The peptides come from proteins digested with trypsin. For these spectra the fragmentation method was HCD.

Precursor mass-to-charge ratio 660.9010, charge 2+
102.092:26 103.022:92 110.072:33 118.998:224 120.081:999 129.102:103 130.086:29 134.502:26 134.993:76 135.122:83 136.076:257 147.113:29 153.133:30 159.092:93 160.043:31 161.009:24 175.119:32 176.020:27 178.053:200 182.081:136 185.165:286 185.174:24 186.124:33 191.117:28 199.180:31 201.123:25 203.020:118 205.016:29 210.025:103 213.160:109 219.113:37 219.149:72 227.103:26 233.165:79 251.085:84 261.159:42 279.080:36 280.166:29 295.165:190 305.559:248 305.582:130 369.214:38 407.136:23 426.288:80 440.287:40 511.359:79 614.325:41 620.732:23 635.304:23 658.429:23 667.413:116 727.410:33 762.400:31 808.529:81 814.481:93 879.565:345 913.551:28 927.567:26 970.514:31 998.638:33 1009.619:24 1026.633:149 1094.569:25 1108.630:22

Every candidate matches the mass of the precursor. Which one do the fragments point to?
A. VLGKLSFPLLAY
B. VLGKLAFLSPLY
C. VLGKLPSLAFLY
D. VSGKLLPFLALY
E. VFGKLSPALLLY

It is C, VLGKLPSLAFLY.

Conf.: firm
Assigned peaks: 182.081 [y1]; 295.165 [y2]; 1108.630 [y10]; 213.160 [b2]; 511.359 [b5]; 808.529 [b8]; 879.565 [b9]; 440.287 [b9++]; 1026.633 [b10]; 185.165 [a2]; 998.638 [a10]; 186.124 [GK internal]; 191.117 [AF-CO internal]; 201.123 [SL internal]; 219.113 [AF internal]; 233.165 [FL-CO internal]; 261.159 [FL internal]; 369.214 [PSLA internal]; 120.081 [immonium F]; 136.076 [immonium Y]